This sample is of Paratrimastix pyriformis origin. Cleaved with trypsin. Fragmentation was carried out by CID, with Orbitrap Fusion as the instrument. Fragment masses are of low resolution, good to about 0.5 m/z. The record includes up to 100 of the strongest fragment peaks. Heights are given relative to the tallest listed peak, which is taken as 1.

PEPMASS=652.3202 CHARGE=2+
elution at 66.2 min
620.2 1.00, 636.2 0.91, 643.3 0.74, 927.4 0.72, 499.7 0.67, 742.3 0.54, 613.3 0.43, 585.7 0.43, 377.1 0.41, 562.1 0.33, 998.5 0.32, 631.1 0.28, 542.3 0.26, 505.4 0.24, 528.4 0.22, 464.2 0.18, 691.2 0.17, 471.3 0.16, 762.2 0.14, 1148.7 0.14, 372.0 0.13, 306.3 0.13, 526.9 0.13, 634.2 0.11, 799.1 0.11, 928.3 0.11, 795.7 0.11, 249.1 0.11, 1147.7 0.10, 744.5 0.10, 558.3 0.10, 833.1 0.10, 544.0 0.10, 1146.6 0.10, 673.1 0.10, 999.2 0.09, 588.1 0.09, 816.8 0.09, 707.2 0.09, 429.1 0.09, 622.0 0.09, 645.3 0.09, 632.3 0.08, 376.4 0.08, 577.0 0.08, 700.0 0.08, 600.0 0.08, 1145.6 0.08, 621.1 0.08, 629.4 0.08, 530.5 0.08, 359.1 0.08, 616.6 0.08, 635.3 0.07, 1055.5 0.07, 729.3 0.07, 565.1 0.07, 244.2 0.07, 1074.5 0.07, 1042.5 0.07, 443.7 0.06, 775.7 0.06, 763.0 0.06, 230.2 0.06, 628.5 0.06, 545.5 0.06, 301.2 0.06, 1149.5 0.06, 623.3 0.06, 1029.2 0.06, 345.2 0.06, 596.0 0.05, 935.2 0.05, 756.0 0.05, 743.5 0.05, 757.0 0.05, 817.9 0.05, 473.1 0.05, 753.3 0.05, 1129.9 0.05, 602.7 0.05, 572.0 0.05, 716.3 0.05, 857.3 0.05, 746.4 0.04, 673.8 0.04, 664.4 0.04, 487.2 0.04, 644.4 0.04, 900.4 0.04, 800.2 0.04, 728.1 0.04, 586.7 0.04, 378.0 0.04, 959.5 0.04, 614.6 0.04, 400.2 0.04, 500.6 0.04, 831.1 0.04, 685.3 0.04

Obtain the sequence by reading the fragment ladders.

Precursor at m/z 652.3202 and 2+, hence neutral mass 1302.626 Da.

y series from the C-terminal end, starting value H2O + H+ (19.018):
y2 249.1: +230.1 = a gap that fits D + D, or E + T, or M + V (order open)
y? 377.1: +128.0 = a gap that fits Q, or A + G (order open)
y? 562.1: +185.0 = a gap that fits A + N, or G + Q (order open)
y? 691.2: +129.1 = E
y? 762.2: +71.0 = A
y? 833.1: +70.9 = A
End of the y ladder to MH+: 470.5 = a gap that fits L/I + Q, after taking off the terminal +229.16 (order open)

The b series goes from the N-terminus, and its starting value is a proton (1.007):
b1 301.2: +300.2 = A with the terminal +229.16
b3 471.3: +170.1 = a gap that fits A + V, or G + L/I (order open)
b4 542.3: +71.0 = A
b5 613.3: +71.0 = A
b6 742.3: +129.0 = E
b8 927.4: +185.1 = a gap that fits A + N, or G + Q (order open)
b9 998.5: +71.1 = A
b10 1055.5: +57.0 = G
Final b -> MH+ less water: 230.1 = a gap that fits D + D, or E + T, or M + V (order open)

That gives [TMT6plex]-A<170.1>AAE<185.1>AG<230.1>; these steps do not settle the rest.

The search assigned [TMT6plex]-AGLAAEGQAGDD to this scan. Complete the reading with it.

Gap 170.1 -> GL (170.106)
Gap 185.1 -> GQ (185.080)
Gap 230.1 -> DD (230.054)
Its calculated mass is 1302.625 Da, and the precursor gives 1302.626.

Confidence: 99%
Fragment annotation:
m/z 249.1: y2
m/z 301.2: b1
m/z 359.1: y4-18
m/z 377.1: y4
m/z 378.0: y4 isotope
m/z 471.3: b3
m/z 542.3: b4
m/z 562.1: y6
m/z 613.3: b5
m/z 643.3: p-18(2+)
m/z 673.1: y7-18
m/z 691.2: y7
m/z 742.3: b6
m/z 743.5: b6 isotope
m/z 762.2: y8
m/z 833.1: y9
m/z 927.4: b8
m/z 928.3: b8 isotope
m/z 998.5: b9
m/z 1055.5: b10